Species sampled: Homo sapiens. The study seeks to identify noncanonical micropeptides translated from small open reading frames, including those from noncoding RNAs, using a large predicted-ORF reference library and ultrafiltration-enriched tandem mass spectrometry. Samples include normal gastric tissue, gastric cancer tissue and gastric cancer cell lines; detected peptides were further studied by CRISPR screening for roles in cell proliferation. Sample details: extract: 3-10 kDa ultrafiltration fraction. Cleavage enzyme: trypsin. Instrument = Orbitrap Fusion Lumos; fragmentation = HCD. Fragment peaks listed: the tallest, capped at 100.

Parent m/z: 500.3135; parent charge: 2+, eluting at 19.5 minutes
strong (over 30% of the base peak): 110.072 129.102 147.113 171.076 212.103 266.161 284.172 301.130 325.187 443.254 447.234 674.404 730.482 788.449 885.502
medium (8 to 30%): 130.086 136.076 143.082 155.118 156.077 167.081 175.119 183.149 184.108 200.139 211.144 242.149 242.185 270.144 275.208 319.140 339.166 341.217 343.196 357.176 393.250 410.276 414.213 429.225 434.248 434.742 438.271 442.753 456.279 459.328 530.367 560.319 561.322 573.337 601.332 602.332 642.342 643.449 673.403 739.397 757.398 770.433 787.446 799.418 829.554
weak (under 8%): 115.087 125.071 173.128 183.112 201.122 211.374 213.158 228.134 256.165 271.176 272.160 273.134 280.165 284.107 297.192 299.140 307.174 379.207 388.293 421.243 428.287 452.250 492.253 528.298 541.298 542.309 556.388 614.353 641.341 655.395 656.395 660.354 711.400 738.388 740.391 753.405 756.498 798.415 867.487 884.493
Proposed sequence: (+26)-SGVSLAALKK, moderate
Peak assignments: y1 147.113 | y2 275.208 | y3 388.293 | y4 459.328 | y5 530.367 | y6 643.449 | y7 730.482 | y8 829.554 | b2 171.076 | b3 270.144 | b4 357.176 | b6 541.298 | y1-H2O 129.102 | y1-NH3 130.086 | b4-H2O 339.166 | b5-H2O 452.250 | a2 143.082 | a3 242.149 | internal LAA 256.165 | internal SLA 272.160 | internal SLAA 343.196